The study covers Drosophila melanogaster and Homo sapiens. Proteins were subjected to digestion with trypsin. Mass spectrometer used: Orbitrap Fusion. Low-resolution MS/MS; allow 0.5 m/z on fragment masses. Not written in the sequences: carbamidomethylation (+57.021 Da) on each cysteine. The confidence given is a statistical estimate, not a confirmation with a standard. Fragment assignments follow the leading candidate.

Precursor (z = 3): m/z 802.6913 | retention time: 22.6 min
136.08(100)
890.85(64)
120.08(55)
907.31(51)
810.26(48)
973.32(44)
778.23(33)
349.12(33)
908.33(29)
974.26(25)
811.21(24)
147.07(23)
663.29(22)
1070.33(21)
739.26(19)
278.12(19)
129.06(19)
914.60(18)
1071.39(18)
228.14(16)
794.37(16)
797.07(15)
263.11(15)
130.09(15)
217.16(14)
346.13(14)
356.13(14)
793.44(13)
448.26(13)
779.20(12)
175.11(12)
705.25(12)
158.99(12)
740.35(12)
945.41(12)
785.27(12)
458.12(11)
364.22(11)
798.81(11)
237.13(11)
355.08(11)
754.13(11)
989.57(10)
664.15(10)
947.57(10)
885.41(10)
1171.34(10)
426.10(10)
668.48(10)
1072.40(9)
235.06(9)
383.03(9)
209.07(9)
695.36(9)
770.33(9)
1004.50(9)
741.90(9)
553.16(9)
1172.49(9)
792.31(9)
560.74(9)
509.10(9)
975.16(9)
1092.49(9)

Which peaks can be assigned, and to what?
120.08: imm F | 129.06: y1-H2O | 136.08: imm Y | 147.07: y1 | 175.11: y3²⁺ | 278.12: y2 | 349.12: y3 | 448.26: y4 | 553.16: b6 | 560.74: b11²⁺ | 663.29: y6 | 664.15: y6 iso1 | 739.26: b8 | 740.35: b8 iso1 | 778.23: y7 | 779.20: y7 iso1 | 792.31: b9-H2O | 798.81: y13²⁺ | 810.26: b9 | 811.21: b9 iso1 | 907.31: y8 | 908.33: y8 iso1 | 973.32: b10 | 974.26: b10 iso1 | 1070.33: y9 | 1071.39: y9 iso1 | 1171.34: y10 | 1172.49: y10 iso1

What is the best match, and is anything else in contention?
- GLHSGTADAYFDTYEDSQVAMK	almost certain, 99%

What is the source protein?
Glorund, isoform D (glo, A0ACD4DAT6, Drosophila melanogaster), residues 517 to 538.

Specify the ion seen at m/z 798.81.
m/z 798.81, ion y13²⁺, the last 13 residues (YFDTYEDSQVAMK), charge 2+.

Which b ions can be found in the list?
b6, b8, b9, b10 and b11.